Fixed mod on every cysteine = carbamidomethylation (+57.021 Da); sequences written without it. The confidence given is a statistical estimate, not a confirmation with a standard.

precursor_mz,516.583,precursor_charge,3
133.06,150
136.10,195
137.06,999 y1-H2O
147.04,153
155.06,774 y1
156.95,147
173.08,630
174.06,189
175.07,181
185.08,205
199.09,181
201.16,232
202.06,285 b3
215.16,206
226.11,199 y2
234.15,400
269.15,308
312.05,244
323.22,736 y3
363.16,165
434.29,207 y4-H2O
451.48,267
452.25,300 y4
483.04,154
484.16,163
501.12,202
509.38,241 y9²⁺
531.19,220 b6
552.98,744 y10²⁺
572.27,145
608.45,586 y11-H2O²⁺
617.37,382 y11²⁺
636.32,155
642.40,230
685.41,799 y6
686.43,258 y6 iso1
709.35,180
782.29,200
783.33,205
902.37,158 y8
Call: GGSLESDGCPK(+8.01)EPAK(+8.01), probability 99%
Theoretical neutral mass: 1546.7268 Da
Explained intensity: 56%
Backbone bonds with an ion: 10 of 14
Species: Homo sapiens
Measured neutral mass: 1546.727 Da

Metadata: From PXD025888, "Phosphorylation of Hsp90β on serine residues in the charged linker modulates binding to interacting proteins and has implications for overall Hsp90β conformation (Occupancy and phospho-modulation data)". The sample originates from Homo sapiens. Instrument | Orbitrap Fusion. Fragments were measured at unit resolution, so match them within 0.5 m/z.